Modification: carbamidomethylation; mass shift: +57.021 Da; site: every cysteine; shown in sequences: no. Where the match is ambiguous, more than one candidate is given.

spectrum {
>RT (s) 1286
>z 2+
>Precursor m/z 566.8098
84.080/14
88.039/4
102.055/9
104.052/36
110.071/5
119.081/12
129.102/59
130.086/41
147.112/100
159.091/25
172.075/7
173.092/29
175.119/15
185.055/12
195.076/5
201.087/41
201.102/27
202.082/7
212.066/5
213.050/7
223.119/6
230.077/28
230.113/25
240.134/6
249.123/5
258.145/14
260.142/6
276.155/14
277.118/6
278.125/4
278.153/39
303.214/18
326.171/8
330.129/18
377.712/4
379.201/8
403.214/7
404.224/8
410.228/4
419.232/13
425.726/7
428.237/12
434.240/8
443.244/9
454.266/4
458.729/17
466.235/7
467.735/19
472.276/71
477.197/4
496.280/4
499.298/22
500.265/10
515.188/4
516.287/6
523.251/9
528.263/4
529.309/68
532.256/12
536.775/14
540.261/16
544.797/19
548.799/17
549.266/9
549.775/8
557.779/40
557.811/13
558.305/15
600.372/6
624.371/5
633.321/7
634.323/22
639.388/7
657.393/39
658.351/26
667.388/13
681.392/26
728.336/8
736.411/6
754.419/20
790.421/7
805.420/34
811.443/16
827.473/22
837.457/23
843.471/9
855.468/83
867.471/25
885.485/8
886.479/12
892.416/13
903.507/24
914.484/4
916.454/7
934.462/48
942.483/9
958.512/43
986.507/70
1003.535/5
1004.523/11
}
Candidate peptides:
1) TQLRPASTMK: almost certain
Mods: none | Elemental formula: C47H85N15O15S | Theoretical neutral mass: 1131.6070 Da | Share of listed intensity explained: 42% | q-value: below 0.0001 | Residues the ladder does not order: P5-A6
Assigned peaks: 84.080 immonium K-NH3; 104.052 immonium M; 129.102 y1-H2O; 130.086 y1-NH3; 147.112 y1; 230.113 b2; 260.142 y2-H2O; 278.153 y2; 326.171 b3-NH3; 377.712 b7^2; 379.201 y3; 419.232 b8-H2O^2; 428.237 b8^2; 466.235 y4; 499.298 b4; 516.287 y9^2; 557.811 precursor-H2O^2; 634.323 y6; 667.388 b6; 736.411 b7-H2O; 754.419 b7; 790.421 y7; 827.473 a8; 837.457 b8-H2O; 855.468 b8; 886.479 y8-NH3; 903.507 y8; 958.512 a9; 986.507 b9
Apparently also in the isolation window: AEEFEPEKR, charge 2, m/z 567.77; its peaks: 175.119 y1; 201.087 b2; 303.214 y2; 330.129 b3; 477.197 b4; 529.309 y4; 658.351 y5; 805.420 y6; 934.462 y7

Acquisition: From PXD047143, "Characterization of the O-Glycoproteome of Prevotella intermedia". Material from Prevotella intermedia ATCC 25611 = DSM 20706 was analysed. Digestion was done with trypsin. Instrument of acquisition: Orbitrap Fusion Lumos.